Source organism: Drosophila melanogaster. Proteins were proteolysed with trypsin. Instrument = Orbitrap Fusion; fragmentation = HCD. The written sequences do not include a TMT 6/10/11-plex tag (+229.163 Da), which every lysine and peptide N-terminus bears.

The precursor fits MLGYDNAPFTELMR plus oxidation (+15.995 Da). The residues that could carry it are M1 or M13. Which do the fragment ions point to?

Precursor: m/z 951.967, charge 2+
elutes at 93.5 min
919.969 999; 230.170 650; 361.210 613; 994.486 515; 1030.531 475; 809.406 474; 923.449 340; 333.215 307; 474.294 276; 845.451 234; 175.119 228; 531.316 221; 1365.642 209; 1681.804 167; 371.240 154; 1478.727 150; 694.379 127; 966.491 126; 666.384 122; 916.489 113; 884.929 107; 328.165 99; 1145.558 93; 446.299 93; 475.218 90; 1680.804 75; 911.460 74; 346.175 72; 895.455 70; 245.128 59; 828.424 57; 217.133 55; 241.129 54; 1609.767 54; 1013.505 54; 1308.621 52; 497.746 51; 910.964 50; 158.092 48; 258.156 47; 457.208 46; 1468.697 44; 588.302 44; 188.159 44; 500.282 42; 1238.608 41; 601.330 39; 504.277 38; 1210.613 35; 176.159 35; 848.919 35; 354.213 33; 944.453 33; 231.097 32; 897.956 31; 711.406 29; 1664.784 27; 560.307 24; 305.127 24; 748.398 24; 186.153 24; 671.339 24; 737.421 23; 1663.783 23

The modified residue is M13: MLGYDNAPFTELM(+15.99)R. Looking at b1 at 361.210, b5 at 809.406 and b7 at 994.486, the match is with M13, not with M1.

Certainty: very high, 99%
Fragment annotation:
  919.969 precursor-CH4SO²⁺
  230.170 whole tag
  361.210 b1
  994.486 b7
  1030.531 y9-CH4SO
  809.406 b5
  923.449 b6
  333.215 a1
  474.294 b2
  845.451 y7-CH4SO
  175.119 y1
  531.316 b3
  1365.642 y12-CH4SO
  371.240 y3-CH4SO
  1478.727 y13-CH4SO
  694.379 b4
  966.491 a7
  666.384 a4
  916.489 y8-CH4SO
  328.165 internal PFT-H2O
  1145.558 y10-CH4SO
  446.299 a2
  475.218 internal PFTE
  346.175 internal PFT
  895.455 a6
  1308.621 y11-CH4SO
  158.092 y1-NH3
  258.156 y2-CH4SO
  1468.697 b11
  588.302 internal PFTEL
  500.282 y4-CH4SO
  1238.608 b9
  601.330 y5-CH4SO
  1210.613 a9
  305.127 y2-NH3
  748.398 y6-CH4SO